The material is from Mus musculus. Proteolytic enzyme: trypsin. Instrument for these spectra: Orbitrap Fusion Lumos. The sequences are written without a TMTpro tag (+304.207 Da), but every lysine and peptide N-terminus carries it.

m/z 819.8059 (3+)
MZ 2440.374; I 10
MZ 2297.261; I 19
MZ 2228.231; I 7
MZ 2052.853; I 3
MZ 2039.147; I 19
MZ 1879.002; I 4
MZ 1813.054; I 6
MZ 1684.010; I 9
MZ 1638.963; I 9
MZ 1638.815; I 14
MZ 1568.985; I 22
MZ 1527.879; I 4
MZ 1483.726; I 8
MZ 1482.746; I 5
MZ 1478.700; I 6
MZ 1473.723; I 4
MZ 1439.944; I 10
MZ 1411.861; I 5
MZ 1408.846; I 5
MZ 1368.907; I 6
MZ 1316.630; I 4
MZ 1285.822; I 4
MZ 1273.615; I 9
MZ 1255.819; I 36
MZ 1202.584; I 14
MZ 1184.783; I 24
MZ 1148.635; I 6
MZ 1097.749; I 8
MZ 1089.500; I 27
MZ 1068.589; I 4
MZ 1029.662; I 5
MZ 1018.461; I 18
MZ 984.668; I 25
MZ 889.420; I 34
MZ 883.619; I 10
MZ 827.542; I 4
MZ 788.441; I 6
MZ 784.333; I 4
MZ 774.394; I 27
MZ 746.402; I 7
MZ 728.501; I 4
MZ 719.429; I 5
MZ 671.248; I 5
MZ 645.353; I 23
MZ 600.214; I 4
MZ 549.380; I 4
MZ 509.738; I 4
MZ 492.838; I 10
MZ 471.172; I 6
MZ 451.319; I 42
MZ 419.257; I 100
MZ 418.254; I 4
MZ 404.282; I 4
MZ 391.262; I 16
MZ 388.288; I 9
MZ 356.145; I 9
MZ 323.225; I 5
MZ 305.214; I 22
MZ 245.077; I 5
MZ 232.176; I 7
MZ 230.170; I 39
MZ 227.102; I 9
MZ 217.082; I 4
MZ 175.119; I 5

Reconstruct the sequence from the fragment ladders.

Precursor record: m/z 819.8059 | charge 3+ | neutral mass 2456.396 Da.

Stepping through the y ions from the C-terminus, beginning from water plus a proton (19.018):
y1 451.319: +432.301 = K(+304.21)
y2 883.619: +432.300 = K(+304.21)
y3 984.668: +101.049 = T
y4 1097.749: +113.081 = L/I
y5 1184.783: +87.034 = S
y6 1255.819: +71.036 = A
y7 1368.907: +113.088 = L/I
y8 1439.944: +71.037 = A
y9 1568.985: +129.041 = E
y10 1684.010: +115.025 = maybe D
y11 1813.054: +129.044 = E
y13 2039.147: +226.093 = a gap that fits E + P (order open)
Final y -> MH+: 418.26 = N with the terminal +304.21

b fragments, read from the N-terminus, starting with one proton (1.007):
b1 419.257: +418.250 = N with the terminal +304.21
b3 645.353: +226.096 = a gap that fits E + P (order open)
b4 774.394: +129.041 = E
b5 889.420: +115.026 = maybe D
b6 1018.461: +129.041 = E
b7 1089.500: +71.039 = A
b8 1202.584: +113.084 = L/I
b9 1273.615: +71.031 = A

What the steps support is N{226.096}E{115.026}EALASLTKK; they leave the rest open. L = Leu or Ile.

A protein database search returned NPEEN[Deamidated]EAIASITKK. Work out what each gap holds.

The gap of 226.096 is PE, calculated 226.095.
The gap of 115.026 is N[Deamidated], calculated 115.027.
The peptide's calculated mass is 2456.394 Da.

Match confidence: 0.99
Labelled peaks: b1 (419.257), y1 (451.319), y6 (1255.819), b5 (889.420), b7 (1089.500), b4 (774.394), y3 (984.668), y5 (1184.783), b3 (645.353), y9 (1568.985), whole tag (305.214), y13 (2039.147), b6 (1018.461), a1 (391.262), b8 (1202.584), y3++ (492.838), y2 (883.619), y8 (1439.944), PEE internal (356.145), y10 (1684.010), PE internal (227.102), b9 (1273.615), y4 (1097.749), a4 (746.402), PEEN[Deamidated] internal (471.172), y11 (1813.054), y7 (1368.907), PEEN[Deamidated]EA internal (671.248), EN[Deamidated] internal (245.077), PEEN[Deamidated]E internal (600.214), EN[Deamidated]-CO internal (217.082), y4++ (549.380)